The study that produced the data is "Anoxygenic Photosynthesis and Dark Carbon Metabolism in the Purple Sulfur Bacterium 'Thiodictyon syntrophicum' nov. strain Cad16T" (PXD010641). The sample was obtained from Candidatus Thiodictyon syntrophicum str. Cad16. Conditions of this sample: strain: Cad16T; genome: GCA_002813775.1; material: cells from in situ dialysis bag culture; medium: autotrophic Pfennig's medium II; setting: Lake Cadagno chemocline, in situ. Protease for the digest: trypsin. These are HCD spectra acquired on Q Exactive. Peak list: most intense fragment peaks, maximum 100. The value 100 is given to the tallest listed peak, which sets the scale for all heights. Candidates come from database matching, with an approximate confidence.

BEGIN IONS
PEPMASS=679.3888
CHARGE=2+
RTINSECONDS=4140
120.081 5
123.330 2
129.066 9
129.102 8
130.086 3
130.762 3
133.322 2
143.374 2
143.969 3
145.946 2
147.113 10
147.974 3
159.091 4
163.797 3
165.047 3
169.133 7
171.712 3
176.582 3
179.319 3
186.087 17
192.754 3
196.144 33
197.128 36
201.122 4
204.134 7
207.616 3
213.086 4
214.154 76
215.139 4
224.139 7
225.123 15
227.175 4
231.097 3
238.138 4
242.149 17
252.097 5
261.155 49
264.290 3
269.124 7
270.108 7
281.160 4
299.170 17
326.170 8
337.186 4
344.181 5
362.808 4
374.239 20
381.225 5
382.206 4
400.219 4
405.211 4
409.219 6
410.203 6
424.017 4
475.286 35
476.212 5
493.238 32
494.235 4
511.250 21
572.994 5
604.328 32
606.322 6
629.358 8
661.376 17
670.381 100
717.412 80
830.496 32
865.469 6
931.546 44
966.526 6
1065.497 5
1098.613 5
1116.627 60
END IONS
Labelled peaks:
147.113,y1 +K
204.134,y2 +G
261.155,y3 +G
374.239,y4 +L
475.286,y5 +T
604.328,y6 +E
717.412,y7 +I
830.496,y8 +I
931.546,y9 +T
1116.627,y11 +GQ
242.149,b2 +QI
299.170,b3 +G
129.102,y1-H2O
130.086,y1-NH3
1098.613,y11-H2O
224.139,b2-H2O
225.123,b2-NH3
281.160,b3-H2O
409.219,b4-H2O
410.203,b4-NH3
511.250,b5-NH3
865.469,b8-H2O
966.526,b9-H2O
214.154,a2
670.381,prec-H2O^2
186.087,internal-GQ
197.128,internal-TI-H2O
213.086,internal-ET-H2O
215.139,internal-TI
227.175,internal-II
231.097,internal-ET
326.170,internal-IET-H2O
344.181,internal-IET
400.219,internal-IGQT
Top candidate: QIGQTIIETLGGK (firm)
PTMs: none; Molecular formula: C59H104N16O20; Theoretical neutral mass: 1356.7613 Da; Intensity explained: 76%; Bond coverage: 11 of 12; Source protein: Ni/Fe hydrogenase subunit alpha (THSYN_09530, A0A2K8U6F4); Organism: Candidatus Thiodictyon; Observed mass: 1356.763 Da; Order not shown by the fragments: Q1-I2